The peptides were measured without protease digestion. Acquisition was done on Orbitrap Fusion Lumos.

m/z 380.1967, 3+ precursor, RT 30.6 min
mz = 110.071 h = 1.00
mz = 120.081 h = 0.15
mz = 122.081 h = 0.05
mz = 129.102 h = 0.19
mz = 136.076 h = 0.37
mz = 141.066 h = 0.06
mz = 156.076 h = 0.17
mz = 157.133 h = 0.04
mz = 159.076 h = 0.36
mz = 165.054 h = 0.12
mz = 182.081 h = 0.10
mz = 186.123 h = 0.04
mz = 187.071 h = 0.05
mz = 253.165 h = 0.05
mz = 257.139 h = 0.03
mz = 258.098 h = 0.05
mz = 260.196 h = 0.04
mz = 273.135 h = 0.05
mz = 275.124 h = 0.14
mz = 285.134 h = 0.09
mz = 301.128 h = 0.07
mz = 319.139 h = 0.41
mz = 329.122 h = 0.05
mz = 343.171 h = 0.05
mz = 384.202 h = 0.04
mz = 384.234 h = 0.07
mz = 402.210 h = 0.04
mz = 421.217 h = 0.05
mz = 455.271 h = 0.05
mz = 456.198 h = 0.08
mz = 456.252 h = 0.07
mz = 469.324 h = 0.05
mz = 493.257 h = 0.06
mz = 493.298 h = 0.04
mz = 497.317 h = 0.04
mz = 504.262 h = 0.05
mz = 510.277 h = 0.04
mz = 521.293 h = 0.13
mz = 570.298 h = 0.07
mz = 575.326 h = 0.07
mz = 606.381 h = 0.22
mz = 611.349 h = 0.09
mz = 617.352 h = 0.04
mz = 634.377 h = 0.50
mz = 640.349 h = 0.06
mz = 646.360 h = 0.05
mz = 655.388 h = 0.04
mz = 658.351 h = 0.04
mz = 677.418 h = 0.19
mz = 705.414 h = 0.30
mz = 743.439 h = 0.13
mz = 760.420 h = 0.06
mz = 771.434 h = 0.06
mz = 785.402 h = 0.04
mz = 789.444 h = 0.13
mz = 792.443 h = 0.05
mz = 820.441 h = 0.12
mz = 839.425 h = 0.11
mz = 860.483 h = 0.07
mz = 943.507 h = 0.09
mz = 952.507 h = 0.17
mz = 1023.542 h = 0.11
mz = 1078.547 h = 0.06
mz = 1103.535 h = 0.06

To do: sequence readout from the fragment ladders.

The precursor at m/z 380.1967 with charge 3+ has a neutral mass of 1137.568 Da.

y series, read from the C-terminus, starting from water plus a proton (19.018):
y1 182.081: +163.063 = Y
y2 319.139: +137.058 = H
y3 456.198: +137.059 = H
y? 839.425: +383.227 = an unread stretch
y? 952.507: +113.082 = L/I
y? 1023.542: +71.035 = A
From the final y ion to the full peptide (MH+): 115.03 = D

Stepping through the b ions from the N-terminus, beginning from a proton (1.007):
b? 187.071: +186.064 = a mass that would fit W, or A + D, or E + G
b? 456.252: +269.181 = a mass that would fit L/I + R
b? 570.298: +114.046 = N
b? 820.441: +250.143 = a mass that would fit H + L/I
From the last b ion to the whole peptide (MH+, less water): 300.12 = a mass that would fit H + Y, or N + W

Between the cleavages of b 456.252 and y 839.425, by the precursor mass: 156.09 = R
Between the cleavages of b 570.298 and y 456.198, by the precursor mass: 113.09 = L/I

Peptide: DAIRNLHHY | calculated mass: 1137.568 Da. The ladders do not distinguish L from I.

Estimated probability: 0.99
Identified fragments: immonium H = 110.071; y2 = 319.139; immonium Y = 136.076; a2 = 159.076; y7 = 952.507; int HH = 275.124; int RNLH = 521.293; b7 = 820.441; y6 = 839.425; y8 = 1023.542; y1 = 182.081; y3 = 456.198; b4 = 456.252; b5 = 570.298; y2-18 = 301.128; int IRN = 384.234; int AIRN = 455.271; b2 = 187.071; a7 = 792.443; b7-17^2 = 402.210; int IRNL = 497.317